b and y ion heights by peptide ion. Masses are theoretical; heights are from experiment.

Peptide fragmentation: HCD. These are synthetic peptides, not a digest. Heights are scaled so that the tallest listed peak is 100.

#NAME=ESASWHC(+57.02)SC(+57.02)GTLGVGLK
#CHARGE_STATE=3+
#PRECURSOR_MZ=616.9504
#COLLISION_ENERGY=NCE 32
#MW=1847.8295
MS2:
473.31[100] y5; 644.81[66] y12^2;
744.46[65] y8; 586.39[61] y6;
317.22[57] y3; 781.37[33] y14^2;
816.88[31] y15^2; 147.11[30] y1;
1151.55[28] y11; 687.44[22] y7;
737.85[20] y13^2; 904.49[18] y9;
991.52[18] y10; 416.29[17] y4;
860.40[14] y16^2; 217.08[12] b2;
260.20[11] y2; 159.11[7] y3^2;
293.70[5] y6^2; 1288.61[5] y12;
452.75[4] y9^2; 473.18[3] b8^2;
576.28[3] y11^2; 288.12[2] b3;
344.22[2] y7^2

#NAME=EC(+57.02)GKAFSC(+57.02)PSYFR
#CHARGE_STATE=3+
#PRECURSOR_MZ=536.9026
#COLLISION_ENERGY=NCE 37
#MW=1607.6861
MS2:
669.34[100] y5; 572.28[39] y4;
175.12[18] y1; 485.25[17] y3;
335.17[16] y5^2; 916.40[8] y7;
322.19[7] y2; 829.37[7] y6;
1134.50[6] y9; 1063.47[4] y8;
290.08[3] b2; 780.33[2] b7;
415.19[1] y6^2; 546.23[1] b5;
693.30[1] b6

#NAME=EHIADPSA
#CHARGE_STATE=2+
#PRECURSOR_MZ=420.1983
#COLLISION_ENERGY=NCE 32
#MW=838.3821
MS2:
566.26[100] b5; 267.11[52] b2;
380.19[30] b3; 177.09[10] y2;
274.14[10] y3; 451.23[10] b4;
663.31[8] b6; 750.34[5] b7

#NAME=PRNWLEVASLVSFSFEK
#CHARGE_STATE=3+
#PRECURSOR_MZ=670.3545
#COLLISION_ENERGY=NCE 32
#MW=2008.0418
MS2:
744.36[100] y6; 796.41[99] b6;
843.42[99] y7; 398.71[51] b6^2;
1043.54[45] y9; 448.24[35] b7^2;
510.26[30] y4; 657.32[28] y5;
895.48[28] b7; 1114.58[24] y10;
956.51[23] y8; 667.37[22] b5;
1053.55[21] b9; 966.52[19] b8;
423.22[17] y3; 554.28[17] b4;
483.76[16] b8^2; 527.28[16] b9^2;
867.45[13] b15^2; 147.11[12] y1;
1166.63[12] b10; 276.16[11] y2;
334.19[10] b5^2; 1213.65[5] y11;
583.82[3] b10^2; 277.65[2] b4^2;
368.20[2] b3

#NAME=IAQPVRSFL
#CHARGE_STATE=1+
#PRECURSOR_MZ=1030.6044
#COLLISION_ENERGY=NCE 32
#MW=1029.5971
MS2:
917.52[100] y8; 665.41[29] b6;
718.42[19] y6; 313.19[14] b3;
752.44[9] b7; 899.51[8] b8;
509.31[6] b5; 522.30[6] y4;
846.48[5] y7; 410.24[4] b4;
185.13[3] b2